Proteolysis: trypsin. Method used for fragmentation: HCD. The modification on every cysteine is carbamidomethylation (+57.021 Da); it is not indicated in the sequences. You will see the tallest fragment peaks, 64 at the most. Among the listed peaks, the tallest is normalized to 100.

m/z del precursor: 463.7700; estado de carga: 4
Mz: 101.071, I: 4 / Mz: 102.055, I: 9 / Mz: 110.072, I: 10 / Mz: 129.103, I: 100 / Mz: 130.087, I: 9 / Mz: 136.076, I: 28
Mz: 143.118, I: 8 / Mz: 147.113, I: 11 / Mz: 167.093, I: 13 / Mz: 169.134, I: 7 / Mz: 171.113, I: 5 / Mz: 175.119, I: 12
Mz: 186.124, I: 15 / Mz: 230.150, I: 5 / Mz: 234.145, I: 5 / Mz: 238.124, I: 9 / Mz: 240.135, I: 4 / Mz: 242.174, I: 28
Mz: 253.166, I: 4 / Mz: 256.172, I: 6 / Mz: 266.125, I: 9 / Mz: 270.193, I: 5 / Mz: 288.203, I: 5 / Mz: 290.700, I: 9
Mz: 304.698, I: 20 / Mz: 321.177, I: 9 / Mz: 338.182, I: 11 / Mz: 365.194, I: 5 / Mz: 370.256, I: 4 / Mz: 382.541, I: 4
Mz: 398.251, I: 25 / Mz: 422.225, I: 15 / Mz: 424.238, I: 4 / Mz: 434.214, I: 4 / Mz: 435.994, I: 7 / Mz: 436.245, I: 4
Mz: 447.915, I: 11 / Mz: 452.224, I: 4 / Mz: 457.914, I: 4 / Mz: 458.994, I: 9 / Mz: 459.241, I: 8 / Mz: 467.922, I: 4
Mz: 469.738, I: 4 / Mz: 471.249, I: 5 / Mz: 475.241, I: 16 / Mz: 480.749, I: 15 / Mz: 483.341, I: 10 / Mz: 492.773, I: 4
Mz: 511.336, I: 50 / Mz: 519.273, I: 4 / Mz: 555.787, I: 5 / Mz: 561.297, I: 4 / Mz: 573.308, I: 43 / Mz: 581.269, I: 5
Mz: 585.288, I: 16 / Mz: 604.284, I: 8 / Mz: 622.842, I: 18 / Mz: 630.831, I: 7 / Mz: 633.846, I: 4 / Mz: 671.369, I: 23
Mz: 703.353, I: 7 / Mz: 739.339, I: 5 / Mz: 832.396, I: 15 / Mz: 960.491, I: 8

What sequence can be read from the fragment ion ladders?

The precursor sits at m/z 463.7700 with charge 4+, so the neutral mass is 1851.051 Da.

y series, read from the C-terminus, starting from water plus a proton (19.018):
y1 175.119: +156.101 = R
y2 338.182: +163.063 = Y
y3 475.241: +137.059 = H
y4 604.284: +129.043 = E
y5 703.353: +99.069 = V
y6 832.396: +129.043 = E
y7 960.491: +128.095 = K
Last y ion to whole peptide (MH+): 891.57 = a stretch of undetermined residues

b ladder from the N-terminus, baseline proton = 1.007:
b2 270.193: +269.186 = a gap consistent with L/I + R
b3 398.251: +128.058 = Q
b4 511.336: +113.085 = L/I

From b 511.336, y 960.491 and the neutral mass: 381.24 = a stretch of undetermined residues

Together the steps give [269.186]QL[381.24]KEVEHYR, with each open stretch written as its mass. Read L as L or I.

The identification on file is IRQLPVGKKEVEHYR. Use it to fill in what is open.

The gap of 269.186 is IR, calculated 269.185.
The gap of 381.24 is PVGK, calculated 381.238.
Total: 1851.048 Da calculated, 1851.051 Da from the precursor.

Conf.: near certain, 99%
Interpreted peaks: 175.119 (y(1)), 338.182 (y(2)), 475.241 (y(3)), 238.124 (y(3) 2+), 604.284 (y(4)), 703.353 (y(5)), 832.396 (y(6)), 960.491 (y(7)), 480.749 (y(7) 2+), 573.308 (y(9) 2+), 382.541 (y(9) 3+), 622.842 (y(10) 2+), 671.369 (y(11) 2+), 447.915 (y(11) 3+), 270.193 (b(2)), 398.251 (b(3)), 511.336 (b(4)), 256.172 (b(4) 2+), 304.698 (b(5) 2+), 253.166 (b(2)-NH3), 370.256 (a(3)), 483.341 (a(4)), 186.124 (int(GK)), 101.071 (imm. Q), 102.055 (imm. E), 110.072 (imm. H), 136.076 (imm. Y)